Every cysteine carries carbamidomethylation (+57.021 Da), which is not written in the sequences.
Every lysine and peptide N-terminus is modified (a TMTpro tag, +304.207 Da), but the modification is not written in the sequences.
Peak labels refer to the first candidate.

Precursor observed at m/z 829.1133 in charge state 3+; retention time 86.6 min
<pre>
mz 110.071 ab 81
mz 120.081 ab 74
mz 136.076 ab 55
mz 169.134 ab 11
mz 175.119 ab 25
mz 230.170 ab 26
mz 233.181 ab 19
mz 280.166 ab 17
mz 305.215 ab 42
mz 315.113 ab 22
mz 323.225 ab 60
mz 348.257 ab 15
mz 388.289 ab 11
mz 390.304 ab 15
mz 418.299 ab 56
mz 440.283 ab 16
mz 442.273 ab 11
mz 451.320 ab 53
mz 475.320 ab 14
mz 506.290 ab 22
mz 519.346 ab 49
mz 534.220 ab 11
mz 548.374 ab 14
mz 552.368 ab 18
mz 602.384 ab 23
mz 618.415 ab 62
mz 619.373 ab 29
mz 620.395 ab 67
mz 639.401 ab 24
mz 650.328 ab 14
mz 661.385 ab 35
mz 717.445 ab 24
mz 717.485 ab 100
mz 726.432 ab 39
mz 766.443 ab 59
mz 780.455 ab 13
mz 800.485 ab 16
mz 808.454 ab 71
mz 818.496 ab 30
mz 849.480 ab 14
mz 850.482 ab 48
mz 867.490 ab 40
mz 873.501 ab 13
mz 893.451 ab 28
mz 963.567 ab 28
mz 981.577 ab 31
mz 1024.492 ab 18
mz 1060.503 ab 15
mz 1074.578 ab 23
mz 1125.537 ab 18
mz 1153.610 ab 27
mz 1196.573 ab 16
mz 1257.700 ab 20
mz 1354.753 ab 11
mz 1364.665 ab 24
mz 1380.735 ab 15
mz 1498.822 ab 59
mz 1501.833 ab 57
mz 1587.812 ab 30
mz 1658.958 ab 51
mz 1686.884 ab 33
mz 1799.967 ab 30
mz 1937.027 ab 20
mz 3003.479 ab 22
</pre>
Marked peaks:
- y1, 451.320
- y2, 552.368
- y3, 639.401
- y4, 726.432
- y5, 873.501
- y7, 1074.578
- b2, 506.290
- b3, 619.373
- b4, 766.443
- b5, 867.490
- b5-H2O, 849.480
- F immonium, 120.081
- cleaved tag, 305.215
Top hit: SNIFTICATVSNFSSTK, probability 99%
Mods: only the fixed ones
Chemical formula: C97[13C]14H179N23[15N]4O34S
Monoisotopic mass: 2484.3180 Da
Share of listed intensity explained: 22%
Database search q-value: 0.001
Protein match: ArfGAP with GTPase domain, ankyrin repeat and PH domain 3 (Agap3, G3V9Z5)
Location: 555-571
Protein's organism: Rattus norvegicus
Residues whose order the peaks leave open: S1-N2, I6-V10, S11-N12

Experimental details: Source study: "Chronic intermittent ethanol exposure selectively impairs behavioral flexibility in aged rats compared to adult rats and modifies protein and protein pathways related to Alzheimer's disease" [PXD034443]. Species sampled: Rattus norvegicus. The sample: material: hippocampus; time: aged (70 weeks old at start); tmt mix: ethanol gavage and water gavage rats; fraction: 20. Proteins were cut into peptides with trypsin. Analysis was carried out on Q Exactive HF.